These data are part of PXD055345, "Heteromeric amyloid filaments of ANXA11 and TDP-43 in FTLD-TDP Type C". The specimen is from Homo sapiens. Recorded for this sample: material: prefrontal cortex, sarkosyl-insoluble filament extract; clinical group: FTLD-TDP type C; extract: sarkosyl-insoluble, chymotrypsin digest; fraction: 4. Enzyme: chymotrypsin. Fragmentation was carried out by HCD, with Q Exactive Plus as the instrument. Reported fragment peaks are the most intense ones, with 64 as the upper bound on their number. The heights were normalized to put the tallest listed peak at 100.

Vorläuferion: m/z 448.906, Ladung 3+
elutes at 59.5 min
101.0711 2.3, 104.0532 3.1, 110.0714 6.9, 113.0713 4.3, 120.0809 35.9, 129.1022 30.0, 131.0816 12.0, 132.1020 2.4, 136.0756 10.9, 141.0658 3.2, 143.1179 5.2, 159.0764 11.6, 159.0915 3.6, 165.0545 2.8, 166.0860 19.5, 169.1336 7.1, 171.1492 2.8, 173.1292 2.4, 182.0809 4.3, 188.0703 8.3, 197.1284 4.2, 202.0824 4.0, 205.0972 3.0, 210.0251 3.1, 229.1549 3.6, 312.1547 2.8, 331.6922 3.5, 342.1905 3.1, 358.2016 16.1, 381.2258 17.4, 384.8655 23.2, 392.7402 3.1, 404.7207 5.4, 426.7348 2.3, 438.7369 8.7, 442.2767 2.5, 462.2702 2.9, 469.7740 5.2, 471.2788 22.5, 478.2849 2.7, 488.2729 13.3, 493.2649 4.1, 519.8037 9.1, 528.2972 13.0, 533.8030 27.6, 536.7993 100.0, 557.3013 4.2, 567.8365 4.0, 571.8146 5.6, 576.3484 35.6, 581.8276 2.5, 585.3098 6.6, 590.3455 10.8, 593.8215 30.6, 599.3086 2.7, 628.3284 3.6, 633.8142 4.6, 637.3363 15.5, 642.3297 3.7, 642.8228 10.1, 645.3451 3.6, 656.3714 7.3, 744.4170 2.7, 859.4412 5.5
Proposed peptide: ASNPVDVVRTRM
Assignment confidence: almost certain
Chemical formula: C55H97N19O18S; Calculated mass: 1343.6980 Da; Bonds covered: 7 of 11; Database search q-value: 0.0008; Observed mass: 1343.696 Da; Cleavage: one end was not made by the enzyme
Interpreted peaks:
y5++: 331.6922
y6++: 381.2258
y7++: 438.7369
y8++: 488.2729
y9++: 536.7993
y9+++: 358.2016
y10++: 593.8215
y11++: 637.3363
b2: 159.0764
y5-NH3: 645.3451
y6-NH3: 744.4170
y7-NH3: 859.4412
y10-NH3++: 585.3098
y11-H2O++: 628.3284
b2-H2O: 141.0658
a2: 131.0816
int(PVD): 312.1547
imm(M): 104.0532